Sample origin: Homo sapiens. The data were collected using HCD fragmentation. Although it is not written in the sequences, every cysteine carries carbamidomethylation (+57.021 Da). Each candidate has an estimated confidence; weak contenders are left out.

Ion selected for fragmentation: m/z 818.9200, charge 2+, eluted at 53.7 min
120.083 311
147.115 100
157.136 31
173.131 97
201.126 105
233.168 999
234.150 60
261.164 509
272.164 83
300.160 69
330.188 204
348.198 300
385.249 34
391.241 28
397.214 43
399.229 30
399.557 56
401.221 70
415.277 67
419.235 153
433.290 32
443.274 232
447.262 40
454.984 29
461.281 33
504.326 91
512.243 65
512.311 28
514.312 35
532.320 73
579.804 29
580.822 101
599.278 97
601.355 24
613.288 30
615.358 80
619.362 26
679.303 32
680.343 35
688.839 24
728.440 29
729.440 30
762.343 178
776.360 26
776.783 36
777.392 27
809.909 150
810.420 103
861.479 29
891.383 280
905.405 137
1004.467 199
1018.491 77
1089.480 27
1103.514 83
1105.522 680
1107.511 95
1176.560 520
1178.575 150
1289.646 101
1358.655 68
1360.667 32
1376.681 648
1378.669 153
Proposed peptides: {"[Acetyl]-FASIATIQMQSRNK": "35%"}
Measured neutral mass: 1635.825 Da
Peak annotations: 120.083 imm(F), 147.115 y1, 579.804 y10-18^2, 680.343 b12-17^2, 809.909 prec-18^2, 810.420 prec-17^2, 1376.681 b12